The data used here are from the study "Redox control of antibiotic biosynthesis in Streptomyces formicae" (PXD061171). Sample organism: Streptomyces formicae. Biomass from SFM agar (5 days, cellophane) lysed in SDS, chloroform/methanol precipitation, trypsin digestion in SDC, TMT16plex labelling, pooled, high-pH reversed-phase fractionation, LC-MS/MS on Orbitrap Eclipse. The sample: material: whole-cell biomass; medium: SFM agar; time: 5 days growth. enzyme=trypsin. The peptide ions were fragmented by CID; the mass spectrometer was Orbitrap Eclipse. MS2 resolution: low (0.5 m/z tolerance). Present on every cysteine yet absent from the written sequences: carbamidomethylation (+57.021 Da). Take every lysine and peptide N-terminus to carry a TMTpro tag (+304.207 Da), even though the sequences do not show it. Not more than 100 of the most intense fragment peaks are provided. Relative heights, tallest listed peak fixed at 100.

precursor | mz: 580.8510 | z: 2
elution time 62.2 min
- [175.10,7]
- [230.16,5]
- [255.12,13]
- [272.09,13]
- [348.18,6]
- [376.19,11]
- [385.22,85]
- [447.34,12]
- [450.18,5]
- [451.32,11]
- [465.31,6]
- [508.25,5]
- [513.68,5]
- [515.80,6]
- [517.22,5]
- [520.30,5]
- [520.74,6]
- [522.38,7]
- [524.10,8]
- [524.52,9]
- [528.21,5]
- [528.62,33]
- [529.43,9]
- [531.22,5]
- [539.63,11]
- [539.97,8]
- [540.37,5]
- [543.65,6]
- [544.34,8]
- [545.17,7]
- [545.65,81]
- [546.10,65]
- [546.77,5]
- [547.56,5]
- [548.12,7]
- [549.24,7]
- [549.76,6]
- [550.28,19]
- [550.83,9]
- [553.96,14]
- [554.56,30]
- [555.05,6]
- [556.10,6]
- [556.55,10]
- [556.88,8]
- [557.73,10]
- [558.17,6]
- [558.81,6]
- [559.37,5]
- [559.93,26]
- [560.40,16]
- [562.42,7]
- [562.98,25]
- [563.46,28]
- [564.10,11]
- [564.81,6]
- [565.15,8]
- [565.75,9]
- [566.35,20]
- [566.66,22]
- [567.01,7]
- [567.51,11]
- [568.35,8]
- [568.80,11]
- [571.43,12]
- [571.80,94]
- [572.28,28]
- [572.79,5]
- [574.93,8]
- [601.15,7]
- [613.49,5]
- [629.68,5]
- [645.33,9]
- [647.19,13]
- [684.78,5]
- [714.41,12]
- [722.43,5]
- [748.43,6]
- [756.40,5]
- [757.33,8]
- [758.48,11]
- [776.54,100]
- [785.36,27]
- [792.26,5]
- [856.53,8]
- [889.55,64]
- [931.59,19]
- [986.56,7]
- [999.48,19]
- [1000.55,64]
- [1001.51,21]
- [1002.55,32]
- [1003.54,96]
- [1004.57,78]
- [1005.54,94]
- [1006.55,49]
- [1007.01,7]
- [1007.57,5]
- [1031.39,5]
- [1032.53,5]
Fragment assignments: 175.10 [y1] | 272.09 [y2] | 385.22 [y3] | 714.41 [y6] | 785.36 [y7] | 376.19 [b1] | 447.34 [b2] | 560.40 [b3] | 647.19 [b4] | 776.54 [b5] | 889.55 [b6] | 986.56 [b7] | 255.12 [y2-NH3] | 758.48 [b5-H2O] | 348.18 [a1] | 571.80 [parent-H2O^2+]
Leading candidate: AALSELPR
Estimated confidence: 99%
Modified residues: only the fixed ones
Theoretical neutral mass: 1159.6886 Da
Mass error: -1.0 ppm